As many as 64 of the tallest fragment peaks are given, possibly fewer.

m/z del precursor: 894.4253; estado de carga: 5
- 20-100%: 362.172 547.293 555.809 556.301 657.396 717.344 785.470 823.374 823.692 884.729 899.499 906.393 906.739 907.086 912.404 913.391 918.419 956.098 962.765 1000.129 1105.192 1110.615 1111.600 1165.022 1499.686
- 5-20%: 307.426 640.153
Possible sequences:
#1 TDSTGTHSLYTTYQDHEIMFHVSTMLPYTPNNQQQLLR - 0.60
Measured neutral mass: 4467.090 Da
Explained peaks:
m/z 555.809: y9++
m/z 1110.615: y9
m/z 657.396: y5
m/z 918.419: b24+++
m/z 547.293: y9-NH3++
m/z 884.729: b23+++
m/z 1165.022: b20++
m/z 785.470: y6
m/z 899.499: y7
m/z 362.172: int PYT

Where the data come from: The specimen is from Mus musculus. The enzyme used for digestion was trypsin. Fragmentation by HCD; spectra measured on Orbitrap Exploris 480.